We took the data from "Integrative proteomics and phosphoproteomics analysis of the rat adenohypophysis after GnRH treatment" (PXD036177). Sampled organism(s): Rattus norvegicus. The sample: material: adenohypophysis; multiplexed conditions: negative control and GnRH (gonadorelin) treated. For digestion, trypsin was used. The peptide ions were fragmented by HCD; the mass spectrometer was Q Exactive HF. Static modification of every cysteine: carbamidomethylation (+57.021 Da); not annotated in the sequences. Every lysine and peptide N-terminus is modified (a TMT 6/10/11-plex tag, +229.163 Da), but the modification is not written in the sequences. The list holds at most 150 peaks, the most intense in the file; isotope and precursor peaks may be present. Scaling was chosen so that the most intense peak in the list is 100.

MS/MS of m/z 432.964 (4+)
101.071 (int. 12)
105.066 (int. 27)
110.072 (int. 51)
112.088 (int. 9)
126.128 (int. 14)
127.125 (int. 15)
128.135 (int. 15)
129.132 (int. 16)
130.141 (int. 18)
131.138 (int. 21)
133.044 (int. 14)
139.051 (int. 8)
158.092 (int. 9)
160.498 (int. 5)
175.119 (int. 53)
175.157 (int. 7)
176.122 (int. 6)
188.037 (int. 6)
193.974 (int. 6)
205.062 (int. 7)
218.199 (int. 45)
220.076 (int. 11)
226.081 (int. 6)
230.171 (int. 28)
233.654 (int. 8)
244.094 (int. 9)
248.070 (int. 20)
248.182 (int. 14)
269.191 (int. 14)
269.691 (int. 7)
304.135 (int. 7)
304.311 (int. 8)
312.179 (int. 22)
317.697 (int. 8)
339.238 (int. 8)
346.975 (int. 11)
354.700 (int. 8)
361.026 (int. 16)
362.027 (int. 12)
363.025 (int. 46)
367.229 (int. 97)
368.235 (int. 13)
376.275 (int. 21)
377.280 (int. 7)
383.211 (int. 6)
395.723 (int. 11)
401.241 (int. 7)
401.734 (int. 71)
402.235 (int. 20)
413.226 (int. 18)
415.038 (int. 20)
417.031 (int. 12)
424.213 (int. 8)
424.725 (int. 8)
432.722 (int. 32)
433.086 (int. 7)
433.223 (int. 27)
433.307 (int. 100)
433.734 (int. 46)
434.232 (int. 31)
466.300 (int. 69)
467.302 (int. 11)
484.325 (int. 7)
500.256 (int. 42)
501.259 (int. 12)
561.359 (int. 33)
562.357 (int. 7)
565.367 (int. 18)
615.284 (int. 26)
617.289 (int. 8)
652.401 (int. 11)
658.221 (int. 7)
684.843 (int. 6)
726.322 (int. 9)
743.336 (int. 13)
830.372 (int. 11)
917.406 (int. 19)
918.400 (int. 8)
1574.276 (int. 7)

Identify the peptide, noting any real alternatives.
* HVVSCSSQDSTHR	0.99

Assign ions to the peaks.
imm(Q) (101.071), imm(H) (110.072), imm(R-NH3) (112.088), reporter (126.128), reporter (127.125), reporter (128.135), reporter (129.132), reporter (130.141), reporter (131.138), imm(C(cam)) (133.044), y1-NH3 (158.092), y1 (175.119), y1 isotope (176.122), SC-CO internal (220.076), tag ion (230.171), b2++ (233.654), QD internal (244.094), SC internal (248.070), y2 (312.179), b4-H2O++ (317.697), a1 (339.238), b1 (367.229), b1 isotope (368.235), y3 (413.226), b2 (466.300), b2 isotope (467.302), y4 (500.256), y4 isotope (501.259), b3 (565.367), y5 (615.284), b4 (652.401), y6-NH3 (726.322), y6 (743.336), y7 (830.372), y8 (917.406)

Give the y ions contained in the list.
y1, y2, y3, y4, y5, y6, y7 and y8.

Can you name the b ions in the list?
b1, b2, b3 and b4.

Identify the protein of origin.
DNA repair protein XRCC1 (Xrcc1, Q9ESZ0), residues 8 to 20.

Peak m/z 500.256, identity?
What appears at m/z 500.256 is y4, namely the last 4 residues (STHR), charge 1+.